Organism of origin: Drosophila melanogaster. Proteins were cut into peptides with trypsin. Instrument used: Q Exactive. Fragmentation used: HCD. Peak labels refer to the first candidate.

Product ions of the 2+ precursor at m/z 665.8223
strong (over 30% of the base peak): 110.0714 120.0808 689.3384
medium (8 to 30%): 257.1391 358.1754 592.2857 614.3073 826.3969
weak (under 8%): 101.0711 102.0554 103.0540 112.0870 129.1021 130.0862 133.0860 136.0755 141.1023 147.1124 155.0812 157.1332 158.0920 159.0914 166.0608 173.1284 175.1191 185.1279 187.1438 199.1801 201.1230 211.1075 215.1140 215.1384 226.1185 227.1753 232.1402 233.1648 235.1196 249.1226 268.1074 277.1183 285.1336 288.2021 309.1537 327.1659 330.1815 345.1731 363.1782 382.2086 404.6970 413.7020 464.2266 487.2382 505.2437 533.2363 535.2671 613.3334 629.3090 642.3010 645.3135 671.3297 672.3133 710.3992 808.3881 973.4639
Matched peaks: 110.0714 is Imm-H, 112.0870 is Imm-R-NH3, 120.0808 is Imm-F, 155.0812 is internal-PG, 158.0920 is y1-NH3, 175.1191 is y1, 211.1075 is b2, 215.1140 is y2-NH3, 226.1185 is internal-PGA, 232.1402 is y2, 235.1196 is internal-HP, 257.1391 is internal-FH-CO, 285.1336 is internal-FH, 327.1659 is internal-PGAT, 330.1815 is a3, 345.1731 is y7++, 358.1754 is b3, 363.1782 is y3, 404.6970 is y8-H2O++, 413.7020 is y8++, 464.2266 is y4, 487.2382 is y9++, 505.2437 is b4, 535.2671 is y5, 592.2857 is y6, 614.3073 is a5, 642.3010 is b5, 671.3297 is y7-H2O, 672.3133 is y7-NH3, 689.3384 is y7, 808.3881 is y8-H2O, 826.3969 is y8, 973.4639 is y9
Shortlist: {"IN[-17.0265]FFHPGATMGR": "more likely than not"}
Measured neutral mass: 1329.630 Da